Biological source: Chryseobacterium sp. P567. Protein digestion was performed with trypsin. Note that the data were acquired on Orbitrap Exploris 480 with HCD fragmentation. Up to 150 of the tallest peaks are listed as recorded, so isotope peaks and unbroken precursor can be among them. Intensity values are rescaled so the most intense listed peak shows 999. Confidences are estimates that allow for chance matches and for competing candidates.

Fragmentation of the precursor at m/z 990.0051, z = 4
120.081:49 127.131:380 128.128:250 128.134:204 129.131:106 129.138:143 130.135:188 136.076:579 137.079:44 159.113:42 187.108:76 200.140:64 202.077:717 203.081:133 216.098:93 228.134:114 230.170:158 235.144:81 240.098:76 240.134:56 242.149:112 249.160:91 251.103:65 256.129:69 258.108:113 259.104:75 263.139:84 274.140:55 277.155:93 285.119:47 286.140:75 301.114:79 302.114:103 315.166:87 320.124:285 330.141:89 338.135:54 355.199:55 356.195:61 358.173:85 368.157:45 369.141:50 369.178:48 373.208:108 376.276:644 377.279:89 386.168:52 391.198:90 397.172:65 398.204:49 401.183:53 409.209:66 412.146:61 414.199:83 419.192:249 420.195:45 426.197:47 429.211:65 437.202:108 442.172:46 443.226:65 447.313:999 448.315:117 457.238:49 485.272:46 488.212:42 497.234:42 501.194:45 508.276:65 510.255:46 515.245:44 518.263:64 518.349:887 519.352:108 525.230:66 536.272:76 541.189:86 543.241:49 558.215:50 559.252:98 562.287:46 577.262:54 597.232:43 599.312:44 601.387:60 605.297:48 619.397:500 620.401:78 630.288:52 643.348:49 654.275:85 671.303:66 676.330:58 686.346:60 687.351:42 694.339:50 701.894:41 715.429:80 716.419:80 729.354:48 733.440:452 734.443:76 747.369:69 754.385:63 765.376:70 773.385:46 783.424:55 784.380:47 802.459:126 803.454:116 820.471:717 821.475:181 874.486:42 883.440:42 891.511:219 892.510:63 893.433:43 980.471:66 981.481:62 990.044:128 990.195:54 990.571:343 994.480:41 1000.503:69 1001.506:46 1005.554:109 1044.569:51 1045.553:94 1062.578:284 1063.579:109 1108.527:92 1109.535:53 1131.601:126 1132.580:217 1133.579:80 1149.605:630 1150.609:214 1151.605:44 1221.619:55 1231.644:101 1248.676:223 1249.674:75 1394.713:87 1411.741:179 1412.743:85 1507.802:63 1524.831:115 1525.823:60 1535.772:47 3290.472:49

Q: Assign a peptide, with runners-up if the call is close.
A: YSSVVSAAQSAGISNLQVQEQDGILYVSGNASNTAAK(+229.16) (prob. 99%)

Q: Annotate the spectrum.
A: 127.131 -> tag reporter | 128.128 -> tag reporter | 128.134 -> tag reporter | 129.131 -> tag reporter | 129.138 -> tag reporter | 130.135 -> tag reporter | 136.076 -> imm. Y | 137.079 -> imm. Y 13C | 159.113 -> int SV-28 | 187.108 -> int SV | 200.140 -> int NL-28 | 216.098 -> int QS | 228.134 -> int NL | 230.170 -> intact tag | 235.144 -> int YV-28 | 240.098 -> int QE-18 | 242.149 -> int LQ | 249.160 -> int LY-28 | 251.103 -> b2 | 256.129 -> int SSV-18 | 258.108 -> int QE | 259.104 -> int SGN | 263.139 -> int YV | 274.140 -> int SSV | 277.155 -> int LY | 286.140 -> int DGI | 301.114 -> int QDG | 315.166 -> int ISN | 320.124 -> b3-18 | 330.141 -> int SGNA | 338.135 -> b3 | 356.195 -> int NLQ | 358.173 -> int SAAQ | 368.157 -> int QEQ-18 | 373.208 -> int SSVV | 376.276 -> y1 | 377.279 -> y1 13C | 386.168 -> int QEQ | 409.209 -> a4 | 414.199 -> int QDGI | 419.192 -> b4-18 | 420.195 -> b4-18 13C | 437.202 -> b4 | 443.226 -> int SNLQ | 447.313 -> y2 | 448.315 -> y2 13C | 501.194 -> int QEQD | 508.276 -> a5 | 518.263 -> b5-18 | 518.349 -> y3 | 519.352 -> y3 13C | 536.272 -> b5 | 601.387 -> y4-18 | 605.297 -> b6-18 | 619.397 -> y4 | 620.401 -> y4 13C | 676.330 -> b7-18 | 694.339 -> b7 | 715.429 -> y5-18 | 716.419 -> y5-17 | 733.440 -> y5 | 734.443 -> y5 13C | 747.369 -> b8-18 | 765.376 -> b8 | 802.459 -> y6-18 | 820.471 -> y6 | 821.475 -> y6 13C | 874.486 -> y7-17 | 891.511 -> y7 | 892.510 -> y7 13C | 893.433 -> b9 | 980.471 -> b10 | 981.481 -> b10 13C | 1005.554 -> y8 | 1044.569 -> y9-18 | 1045.553 -> y9-17 | 1062.578 -> y9 | 1063.579 -> y9 13C | 1108.527 -> b12 | 1109.535 -> b12 13C | 1131.601 -> y10-18 | 1132.580 -> y10-17 | 1133.579 -> y10-17 13C | 1149.605 -> y10 | 1150.609 -> y10 13C | 1151.605 -> y10 13C2 | 1221.619 -> b13 | 1231.644 -> y11-17 | 1248.676 -> y11 | 1249.674 -> y11 13C | 1394.713 -> y12-17 | 1411.741 -> y12 | 1412.743 -> y12 13C | 1507.802 -> y13-17 | 1524.831 -> y13 | 1525.823 -> y13 13C | 1535.772 -> b16

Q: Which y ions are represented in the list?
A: y1, y2, y3, y4, y5, y6, y7, y8, y9, y10, y11, y12 and y13.

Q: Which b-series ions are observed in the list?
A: b2, b3, b4, b5, b7, b8, b9, b10, b12, b13 and b16.

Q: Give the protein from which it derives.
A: SH3 domain-containing protein (EU348_04815, A0A411DJK0, Chryseobacterium indologenes), residues 8 to 44.